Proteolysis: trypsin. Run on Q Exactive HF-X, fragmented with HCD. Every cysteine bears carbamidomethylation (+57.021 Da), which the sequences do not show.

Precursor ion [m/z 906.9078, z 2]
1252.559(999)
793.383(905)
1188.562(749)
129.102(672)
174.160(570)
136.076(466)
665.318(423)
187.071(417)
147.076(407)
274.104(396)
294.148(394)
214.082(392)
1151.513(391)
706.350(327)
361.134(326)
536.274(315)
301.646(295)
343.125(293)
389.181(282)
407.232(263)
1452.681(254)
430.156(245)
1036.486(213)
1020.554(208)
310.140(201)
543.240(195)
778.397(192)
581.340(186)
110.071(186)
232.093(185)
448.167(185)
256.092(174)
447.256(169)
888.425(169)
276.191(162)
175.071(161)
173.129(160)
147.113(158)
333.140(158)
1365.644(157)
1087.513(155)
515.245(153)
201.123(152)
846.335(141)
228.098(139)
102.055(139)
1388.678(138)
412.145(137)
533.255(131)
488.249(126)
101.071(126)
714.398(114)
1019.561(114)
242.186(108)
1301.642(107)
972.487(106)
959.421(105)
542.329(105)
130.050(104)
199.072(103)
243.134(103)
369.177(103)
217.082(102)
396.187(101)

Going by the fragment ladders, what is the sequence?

With m/z 906.9078 and charge 2+, the precursor has a neutral mass of 1811.801 Da.

y ladder from the C-terminus, baseline water + proton = 19.018:
y1 147.113: +128.095 = K
y2 294.148: +147.035 = M(+15.99)
y3 407.232: +113.084 = L/I
y4 536.274: +129.042 = E
y5 665.318: +129.044 = E
y6 778.397: +113.079 = L/I
y8 1036.486: +258.089 = a gap consistent with E + E
y9 1151.513: +115.027 = D
y10 1252.559: +101.046 = T
y11 1365.644: +113.085 = L/I
y12 1452.681: +87.037 = S
Remaining mass between the last y ion and MH+: 360.13 = residues not identified by this step

Beginning at a proton (1.007), read the b ions from the N-terminus:
b2 175.071: +174.064 = a gap consistent with S + S
b3 232.093: +57.022 = G
b4 361.134: +129.041 = E
b5 448.167: +87.033 = S

These singly charged ions give only part of the sequence: [174.064]GESLTD[258.089]LEELM[+15.9949]K. Mass does not tell L from I, so L stands for either.

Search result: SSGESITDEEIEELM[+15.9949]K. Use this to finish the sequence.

SS weighs 174.064, for the gap of 174.064.
EE weighs 258.085, for the gap of 258.089.
Whole peptide: calculated 1811.798 Da, measured 1811.801.

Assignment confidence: 99%
Interpreted peaks: 147.113: y1 +K; 294.148: y2 +M[+15.9949]; 407.232: y3 +L; 536.274: y4 +E; 665.318: y5 +E; 778.397: y6 +I; 1036.486: y8 +EE; 1151.513: y9 +D; 1252.559: y10 +T; 1365.644: y11 +I; 1452.681: y12 +S; 175.071: b2 +SS; 232.093: b3 +G; 361.134: b4 +E; 448.167: b5 +S; 129.102: y1-H2O; 714.398: y6-CH4SO; 972.487: y8-CH4SO; 1087.513: y9-CH4SO; 1188.562: y10-CH4SO; 1301.642: y11-CH4SO; 1388.678: y12-CH4SO; 214.082: b3-H2O; 343.125: b4-H2O; 430.156: b5-H2O; 543.240: b6-H2O; 147.076: a2; 333.140: a4; 256.092: internal-SGE-H2O; 274.104: internal-SGE; 102.055: imm(E)